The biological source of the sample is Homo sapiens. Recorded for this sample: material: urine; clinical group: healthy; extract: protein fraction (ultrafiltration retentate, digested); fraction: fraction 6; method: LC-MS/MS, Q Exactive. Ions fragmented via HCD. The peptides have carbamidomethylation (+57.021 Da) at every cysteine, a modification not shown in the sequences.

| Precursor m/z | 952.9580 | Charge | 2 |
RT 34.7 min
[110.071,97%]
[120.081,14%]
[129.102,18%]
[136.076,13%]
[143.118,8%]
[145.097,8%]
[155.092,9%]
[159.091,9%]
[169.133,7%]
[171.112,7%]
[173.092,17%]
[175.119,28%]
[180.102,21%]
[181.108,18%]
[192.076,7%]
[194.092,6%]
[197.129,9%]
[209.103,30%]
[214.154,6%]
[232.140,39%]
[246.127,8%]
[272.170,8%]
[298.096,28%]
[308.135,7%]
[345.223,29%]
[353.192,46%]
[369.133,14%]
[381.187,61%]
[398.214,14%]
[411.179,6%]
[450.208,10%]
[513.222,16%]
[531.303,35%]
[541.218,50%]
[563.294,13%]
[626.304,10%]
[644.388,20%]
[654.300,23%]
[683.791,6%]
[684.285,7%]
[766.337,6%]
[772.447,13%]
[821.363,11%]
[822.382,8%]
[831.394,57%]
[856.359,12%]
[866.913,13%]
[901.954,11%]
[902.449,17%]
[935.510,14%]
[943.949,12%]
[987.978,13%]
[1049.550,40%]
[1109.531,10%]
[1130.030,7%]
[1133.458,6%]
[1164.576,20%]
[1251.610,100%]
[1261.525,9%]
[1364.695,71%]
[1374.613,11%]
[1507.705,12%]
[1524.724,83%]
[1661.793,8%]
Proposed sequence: TAAHCISDNYQLWLGR
Confidence: very strong
Formula: C83H125N25O25S; Share of listed intensity explained: 82%; Backbone bonds with an ion: 14 of 15; Source protein: Kallikrein-1 (KLK1, P06870); Protein positions: 62-77; Observed mass: 1903.901 Da
Peak labels: {"y10": 1251.610, "Imm-H": 110.071, "y12": 1524.724, "y11": 1364.695, "b4": 381.187, "y13²⁺": 831.394, "b5": 541.218, "a4": 353.192, "y8": 1049.550, "y2": 232.140, "y4": 531.303, "int. AH": 209.103, "y3": 345.223, "int. HC": 298.096, "y1": 175.119, "b6": 654.300, "y5": 644.388, "y9": 1164.576, "int. AH-CO": 181.108, "b2": 173.092, "a5": 513.222, "int. AHC": 369.133, "y7": 935.510, "y14²⁺": 866.913, "Imm-Y": 136.076, "y6": 772.447, "y12-NH3": 1507.705, "b8": 856.359, "precursor-H2O²⁺": 943.949, "b12": 1374.613, "y10²⁺": 626.304, "Imm-W": 159.091, "b11": 1261.525, "y13-H2O²⁺": 822.382, "int. LG-CO": 143.118, "a2": 145.097, "y13": 1661.793, "int. LG": 171.112, "b10": 1133.458, "int. HCI": 411.179}